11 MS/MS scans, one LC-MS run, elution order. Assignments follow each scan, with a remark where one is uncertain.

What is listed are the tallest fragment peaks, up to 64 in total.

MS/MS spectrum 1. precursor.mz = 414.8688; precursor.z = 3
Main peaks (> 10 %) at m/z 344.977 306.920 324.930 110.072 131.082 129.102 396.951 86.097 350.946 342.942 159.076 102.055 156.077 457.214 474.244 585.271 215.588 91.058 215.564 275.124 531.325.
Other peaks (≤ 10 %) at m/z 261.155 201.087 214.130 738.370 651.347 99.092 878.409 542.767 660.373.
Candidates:
* SASATSSSSSSRK (high, 90%)
Ion assignments:
131.082 → a2+
129.102 → y1-H2O+
159.076 → b2+
738.370 → y7+
651.347 → y6+
542.767 → y11++

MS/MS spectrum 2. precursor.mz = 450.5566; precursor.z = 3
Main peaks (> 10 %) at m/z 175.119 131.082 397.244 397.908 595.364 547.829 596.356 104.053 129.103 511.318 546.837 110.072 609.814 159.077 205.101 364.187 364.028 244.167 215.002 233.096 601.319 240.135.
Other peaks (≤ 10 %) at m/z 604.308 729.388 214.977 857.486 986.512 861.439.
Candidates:
* MTMEKQKDNPK (very high, 99%)
Ion assignments:
104.053 → imm M
129.103 → y1-H2O+
609.814 → y10++
205.101 → a2+
244.167 → y2+
233.096 → b2+
729.388 → y6+
857.486 → y7+

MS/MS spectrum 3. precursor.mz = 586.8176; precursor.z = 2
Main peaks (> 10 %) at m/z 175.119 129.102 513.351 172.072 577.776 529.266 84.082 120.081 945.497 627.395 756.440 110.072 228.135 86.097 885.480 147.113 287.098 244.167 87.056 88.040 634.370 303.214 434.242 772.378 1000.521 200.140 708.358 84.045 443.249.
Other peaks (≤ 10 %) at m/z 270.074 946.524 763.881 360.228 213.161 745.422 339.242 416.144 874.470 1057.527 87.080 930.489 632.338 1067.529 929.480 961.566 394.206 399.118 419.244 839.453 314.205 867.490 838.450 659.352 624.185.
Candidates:
* VQAELEEARK (very high, 99%)
Ion assignments:
129.102 → y1-H2O+
84.082 → imm K-NH3
945.497 → y8+
228.135 → b2+
86.097 → imm L/I
147.113 → y1+
303.214 → y2+
200.140 → a2+
84.045 → imm E-H2O
745.422 → y6+
874.470 → y7+
632.338 → y5+

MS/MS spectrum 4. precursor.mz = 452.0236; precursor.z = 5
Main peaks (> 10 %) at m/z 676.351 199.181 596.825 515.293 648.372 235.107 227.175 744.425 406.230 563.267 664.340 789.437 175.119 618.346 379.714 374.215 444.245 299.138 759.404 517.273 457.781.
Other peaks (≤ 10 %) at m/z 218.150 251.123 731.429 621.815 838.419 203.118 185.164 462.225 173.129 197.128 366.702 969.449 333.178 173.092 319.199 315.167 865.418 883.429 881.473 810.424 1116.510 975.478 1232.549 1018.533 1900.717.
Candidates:
* GSDFMFGEKAPAHHPAAVSTAK (high, 90%)
Ion assignments:
744.425 → y8+
406.230 → y4+
218.150 → y2+
969.449 → b19++
319.199 → y3+
881.473 → y9+
1018.533 → y10+
Likely interfering peptide: IILTEEGK (2+), giving b2+ 227.175, y3+ 333.178, y5+ 563.267, y6+ 676.351, y7+ 789.437

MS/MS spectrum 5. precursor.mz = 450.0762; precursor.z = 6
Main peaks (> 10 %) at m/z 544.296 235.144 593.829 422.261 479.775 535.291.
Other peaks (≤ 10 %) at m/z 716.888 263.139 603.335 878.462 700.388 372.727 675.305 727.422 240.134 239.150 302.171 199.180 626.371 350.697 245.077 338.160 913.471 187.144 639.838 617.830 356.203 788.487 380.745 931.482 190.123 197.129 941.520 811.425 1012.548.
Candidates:
* AEEQGAPRPLHPPPPPPVQPPPHPR (low, 60%)
* anything else (low, 40%)
Ion assignments:
603.335 → y5+
700.388 → y6+
302.171 → y5++
350.697 → y6++
811.425 → y7-NH3+

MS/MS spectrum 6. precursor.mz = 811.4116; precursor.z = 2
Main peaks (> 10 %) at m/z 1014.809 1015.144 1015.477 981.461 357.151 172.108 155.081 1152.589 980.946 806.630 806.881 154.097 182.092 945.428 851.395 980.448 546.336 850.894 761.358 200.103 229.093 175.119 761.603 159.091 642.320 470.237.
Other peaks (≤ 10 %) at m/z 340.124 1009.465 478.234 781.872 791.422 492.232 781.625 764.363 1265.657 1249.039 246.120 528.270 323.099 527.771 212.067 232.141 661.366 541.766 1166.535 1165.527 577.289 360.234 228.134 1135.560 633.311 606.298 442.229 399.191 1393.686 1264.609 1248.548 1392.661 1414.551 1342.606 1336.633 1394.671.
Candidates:
* NNQLPTYTQSLQSK (high, 90%)
Ion assignments:
357.151 → b3+
1152.589 → y10+
229.093 → b2+
470.237 → b4+
340.124 → b3-NH3+
791.422 → y7+
1265.657 → y11+
528.270 → y9++
212.067 → b2-NH3+
1135.560 → y10-NH3+

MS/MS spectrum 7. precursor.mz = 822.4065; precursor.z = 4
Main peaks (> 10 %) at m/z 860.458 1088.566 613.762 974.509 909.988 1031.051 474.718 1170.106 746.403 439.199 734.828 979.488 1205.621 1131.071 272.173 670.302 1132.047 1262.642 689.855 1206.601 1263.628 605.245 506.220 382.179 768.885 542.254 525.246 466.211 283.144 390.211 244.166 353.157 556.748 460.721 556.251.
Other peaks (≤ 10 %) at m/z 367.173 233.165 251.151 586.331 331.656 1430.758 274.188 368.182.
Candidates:
* NTHATTHNAYDLEVIDIFKIEREGESQR (high, 90%)
Ion assignments:
860.458 → y14++
1088.566 → y18++
613.762 → b11++
974.509 → y16++
909.988 → y15++
1031.051 → y17++
474.718 → b9++
1170.106 → y19++
746.403 → y12++
439.199 → b8++
734.828 → b13++
1205.621 → y20++
670.302 → b12++
1262.642 → y21++
689.855 → y11++
605.245 → b11-NH3++
382.179 → b7++
525.246 → b5+
466.211 → b9-NH3++
390.211 → y3+
353.157 → b3+
556.748 → b10++ isotope
556.251 → b10++

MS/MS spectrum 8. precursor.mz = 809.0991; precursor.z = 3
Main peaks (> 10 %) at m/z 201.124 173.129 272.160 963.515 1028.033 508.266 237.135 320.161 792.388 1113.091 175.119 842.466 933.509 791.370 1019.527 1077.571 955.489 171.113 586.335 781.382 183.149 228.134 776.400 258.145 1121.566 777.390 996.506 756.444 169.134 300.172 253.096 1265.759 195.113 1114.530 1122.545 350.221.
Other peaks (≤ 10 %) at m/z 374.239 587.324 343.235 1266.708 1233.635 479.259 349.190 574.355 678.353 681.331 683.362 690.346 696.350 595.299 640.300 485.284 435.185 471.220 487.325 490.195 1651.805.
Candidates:
* SLAVEGNAGDFVGLDRLHSLVQK (high, 90%)
Ion assignments:
201.124 → b2+
173.129 → a2+
272.160 → b3+
963.515 → y18++
1028.033 → y19++
792.388 → b16-H2O++
1113.091 → y21++
842.466 → y15++
1019.527 → y19-NH3++
1077.571 → y20++
171.113 → internal AV
781.382 → b9-H2O+
228.134 → internal VQ
258.145 → y2-NH3+
756.444 → y13++
374.239 → y3+
574.355 → y5+
487.325 → y4+

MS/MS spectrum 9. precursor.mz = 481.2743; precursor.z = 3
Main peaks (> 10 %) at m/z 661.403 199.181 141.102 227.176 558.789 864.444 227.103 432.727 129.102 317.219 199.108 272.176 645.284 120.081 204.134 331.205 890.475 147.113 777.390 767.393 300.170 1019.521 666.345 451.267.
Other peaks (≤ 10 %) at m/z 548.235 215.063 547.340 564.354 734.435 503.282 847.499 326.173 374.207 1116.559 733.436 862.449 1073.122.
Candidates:
* LLVPEIDDIMRK (very high, 99%)
Ion assignments:
199.181 → a2+
227.176 → b2+
558.789 → y9++
129.102 → y1-H2O+
890.475 → y7+
147.113 → y1+
777.390 → y6+
1019.521 → y8+
547.340 → y4+
326.173 → internal VPE
1116.559 → y9+

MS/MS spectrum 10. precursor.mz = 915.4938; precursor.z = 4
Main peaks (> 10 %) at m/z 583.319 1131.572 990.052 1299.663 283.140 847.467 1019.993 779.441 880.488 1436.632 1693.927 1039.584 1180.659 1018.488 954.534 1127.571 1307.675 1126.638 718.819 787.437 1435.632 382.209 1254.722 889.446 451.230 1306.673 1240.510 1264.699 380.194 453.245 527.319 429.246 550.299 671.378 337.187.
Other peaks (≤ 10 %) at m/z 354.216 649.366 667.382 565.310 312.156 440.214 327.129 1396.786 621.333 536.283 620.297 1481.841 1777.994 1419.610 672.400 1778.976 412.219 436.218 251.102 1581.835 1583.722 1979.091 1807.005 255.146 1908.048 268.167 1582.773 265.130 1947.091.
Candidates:
* LEMSGSKEVGIPAPNAVATLPDNIKFVTPVPGPQGK (high, 90%)
Ion assignments:
583.319 → y6+
1131.572 → b11+
990.052 → y19++
1299.663 → b13+
283.140 → internal APN
847.467 → y16++
779.441 → y8+
880.488 → y9+
1693.927 → y16+
1039.584 → y20++
1180.659 → y23++
1018.488 → b10+
954.534 → y18++
787.437 → y23+++
382.209 → internal PNAV
1254.722 → y12+
451.230 → internal PAPNA
1264.699 → y25++
380.194 → internal PAPN
453.245 → internal PNAVA
429.246 → y4+
550.299 → internal PAPNAV
565.310 → y16+++
440.214 → internal LPDN
327.129 → internal PDN
1481.841 → y14+
412.219 → y4-NH3+
1979.091 → y19+
1807.005 → y17+
1908.048 → y18+
268.167 → internal GIP

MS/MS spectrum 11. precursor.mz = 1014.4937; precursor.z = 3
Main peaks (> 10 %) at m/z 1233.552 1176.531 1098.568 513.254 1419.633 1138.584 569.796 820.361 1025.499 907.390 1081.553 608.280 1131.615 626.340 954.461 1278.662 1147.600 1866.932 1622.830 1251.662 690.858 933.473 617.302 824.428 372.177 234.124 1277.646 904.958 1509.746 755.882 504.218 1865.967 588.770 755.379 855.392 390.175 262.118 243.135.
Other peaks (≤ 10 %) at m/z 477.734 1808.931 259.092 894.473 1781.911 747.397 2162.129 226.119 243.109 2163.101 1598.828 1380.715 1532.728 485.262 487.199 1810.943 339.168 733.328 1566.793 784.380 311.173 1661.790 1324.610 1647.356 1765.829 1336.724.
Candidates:
* RPQSGEEAVALLEELWGPATSPDGSSAMR (high, 90%)
Ion assignments:
1233.552 → y13+
1176.531 → y12+
513.254 → b10++
1419.633 → y14+
1138.584 → b11+
569.796 → b11++
820.361 → y8+
1025.499 → b10+
907.390 → y9+
608.280 → y6+
626.340 → b12++
954.461 → b9+
1622.830 → b15+
1251.662 → b12+
690.858 → b13++
933.473 → b17++
372.177 → internal LEE
904.958 → b16++
1509.746 → b14+
755.882 → b14++ isotope
588.770 → y12++
755.379 → b14++
855.392 → b8+
243.135 → internal LE
477.734 → b9++
1808.931 → b16+
259.092 → internal EE
226.119 → internal PQ
1380.715 → b13+
1532.728 → y15+
485.262 → internal LLEE
1324.610 → b26-NH3++
Likely interfering peptide: NFQNIFPPSATLHLSNIPPSVSEDDLKSLFSSNGGVVK (4+), giving b2+ 262.118, b3+ 390.175, b4+ 504.218, b5+ 617.302, y8+ 747.397, y9+ 894.473

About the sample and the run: The origin of the sample is Mus musculus. Recorded for this sample: material: nuclear extract; extract: GFP-trap immunoprecipitate. The digestion used trypsin. Setup: Q Exactive HF-X, HCD.